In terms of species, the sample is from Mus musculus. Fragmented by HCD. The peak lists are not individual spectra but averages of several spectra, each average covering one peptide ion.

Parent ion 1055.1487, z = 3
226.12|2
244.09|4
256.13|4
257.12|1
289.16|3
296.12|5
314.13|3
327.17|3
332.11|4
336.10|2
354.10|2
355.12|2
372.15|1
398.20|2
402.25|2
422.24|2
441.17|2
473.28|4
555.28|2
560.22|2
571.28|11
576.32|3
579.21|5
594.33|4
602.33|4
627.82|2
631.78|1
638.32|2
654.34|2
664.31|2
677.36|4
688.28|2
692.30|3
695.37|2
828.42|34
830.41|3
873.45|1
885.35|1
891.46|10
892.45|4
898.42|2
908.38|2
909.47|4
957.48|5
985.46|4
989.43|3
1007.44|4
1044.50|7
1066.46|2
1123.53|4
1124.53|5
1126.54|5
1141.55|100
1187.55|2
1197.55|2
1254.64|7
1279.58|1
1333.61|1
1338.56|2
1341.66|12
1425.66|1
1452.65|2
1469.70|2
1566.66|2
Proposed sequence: ATT[+79.9663]PQLTDVSEDLDQQSLPSEPEEALNR (75%); else AT[+79.9663]TPQLTDVSEDLDQQSLPSEPEEALNR (25%)
Positional isomers that this scan does not fully resolve.
From protein: Reticulophagy regulator 2 (Retreg2, Q6NS82)
Protein positions: 323-350
Species: Mus musculus
Ions assigned, assuming the first:
internal PQ 226.12
internal DQ 244.09
b3-H3PO4 256.13
internal QQ 257.12
y2 289.16
internal PSE-H2O 296.12
internal PSE 314.13
internal SED 332.11
b3-H2O 336.10
b3 354.10
internal DQQ 372.15
y3 402.25
y4 473.28
internal PQLTD 555.28
y10^2+ 571.28
b5 579.21
b6-H3PO4 594.33
y5 602.33
y11^2+ 627.82
internal PQLTDV 654.34
a6 664.31
b6 692.30
b7-H3PO4 695.37
y7 828.42
b8 908.38
b9-H3PO4 909.47
b9-H2O 989.43
b9 1007.44
y9 1044.50
y10-H2O 1123.53
y10-NH3 1124.53
y10 1141.55
y11 1254.64
y12 1341.66
b14 1566.66